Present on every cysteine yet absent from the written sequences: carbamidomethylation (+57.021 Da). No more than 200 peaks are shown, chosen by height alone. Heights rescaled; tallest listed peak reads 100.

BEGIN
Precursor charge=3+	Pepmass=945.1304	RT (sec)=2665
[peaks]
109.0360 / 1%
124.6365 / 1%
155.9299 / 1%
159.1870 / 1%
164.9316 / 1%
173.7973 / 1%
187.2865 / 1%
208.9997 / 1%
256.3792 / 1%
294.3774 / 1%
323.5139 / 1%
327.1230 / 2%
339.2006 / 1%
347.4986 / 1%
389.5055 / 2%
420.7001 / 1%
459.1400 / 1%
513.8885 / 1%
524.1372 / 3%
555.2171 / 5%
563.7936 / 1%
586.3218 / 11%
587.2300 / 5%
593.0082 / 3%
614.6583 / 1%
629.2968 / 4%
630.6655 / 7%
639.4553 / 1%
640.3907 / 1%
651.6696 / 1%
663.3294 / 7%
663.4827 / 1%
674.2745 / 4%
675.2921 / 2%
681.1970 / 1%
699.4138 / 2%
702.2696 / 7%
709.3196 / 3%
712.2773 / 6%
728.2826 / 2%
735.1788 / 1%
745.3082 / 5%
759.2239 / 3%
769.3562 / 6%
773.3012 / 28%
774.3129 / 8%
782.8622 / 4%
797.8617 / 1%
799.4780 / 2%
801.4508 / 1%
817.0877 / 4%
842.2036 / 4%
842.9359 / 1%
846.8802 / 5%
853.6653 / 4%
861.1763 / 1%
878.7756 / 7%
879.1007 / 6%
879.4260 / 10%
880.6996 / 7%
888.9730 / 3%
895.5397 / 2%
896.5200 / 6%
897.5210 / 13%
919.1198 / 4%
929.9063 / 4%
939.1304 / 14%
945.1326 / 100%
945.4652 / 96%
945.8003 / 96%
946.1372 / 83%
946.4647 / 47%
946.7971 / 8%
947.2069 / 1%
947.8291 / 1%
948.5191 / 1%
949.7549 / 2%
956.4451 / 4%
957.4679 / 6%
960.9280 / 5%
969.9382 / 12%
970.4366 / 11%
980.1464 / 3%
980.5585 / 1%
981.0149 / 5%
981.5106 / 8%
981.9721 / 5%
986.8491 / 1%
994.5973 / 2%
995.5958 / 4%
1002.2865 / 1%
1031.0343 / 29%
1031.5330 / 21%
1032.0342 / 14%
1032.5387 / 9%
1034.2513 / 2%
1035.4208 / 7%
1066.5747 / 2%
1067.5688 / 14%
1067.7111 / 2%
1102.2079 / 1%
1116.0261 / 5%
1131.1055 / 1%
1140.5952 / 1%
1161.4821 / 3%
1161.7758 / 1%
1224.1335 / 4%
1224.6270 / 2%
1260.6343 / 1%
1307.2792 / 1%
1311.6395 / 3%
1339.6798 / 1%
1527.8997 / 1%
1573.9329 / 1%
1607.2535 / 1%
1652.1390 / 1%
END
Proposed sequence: AEGEWEAPTSTPHGLEM[Oxidation]VPVIPISNR
Certainty: good
Monoisotopic mass: 2832.3752 Da | Precursor error: -2.1 ppm | Matched intensity: 65% | Cleavages seen: 9 of 25 | Source protein: Portal protein (11, Q9B0B0) | Location: 198-223 | Protein's organism: Mycobacterium phage | Measured neutral mass: 2832.369 Da | Residues whose order the peaks leave open: A1-E4, P8-E16, P19-V20, P22-R26
Peak labels: b_5-H2O = 555.2171 | y_5 = 586.3218 | a_6 = 674.2745 | y_6 = 699.4138 | b_6 = 702.2696 | b_7 = 773.3012 | b_16^2 = 846.8802 | y_8 = 895.5397 | precursor-H2O^3 = 939.1304 | precursor^3 = 945.1326 | precursor^3 M+1 = 945.4652 | precursor^3 M+2 = 945.8003 | precursor^3 M+3 = 946.1372 | b_18-H2O^2 = 960.9280 | b_18^2 = 969.9382 | b_18^2 M+1 = 970.4366 | y_9 = 994.5973 | y_19^2 = 1031.0343 | y_19^2 M+1 = 1031.5330 | y_19^2 M+2 = 1032.0342 | y_19^2 M+3 = 1032.5387 | y_20^2 = 1066.5747 | y_21^2 = 1131.1055 | y_22^2 = 1224.1335 | y_22^2 M+1 = 1224.6270

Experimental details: Taxonomy: Mycobacterium phage Bxb1. Experimental condition: material: purified phage particles; extract: SDS lysate, S-trap tryptic digest. The proteins underwent trypsin digestion. The mass spectrometer was timsTOF Pro 2.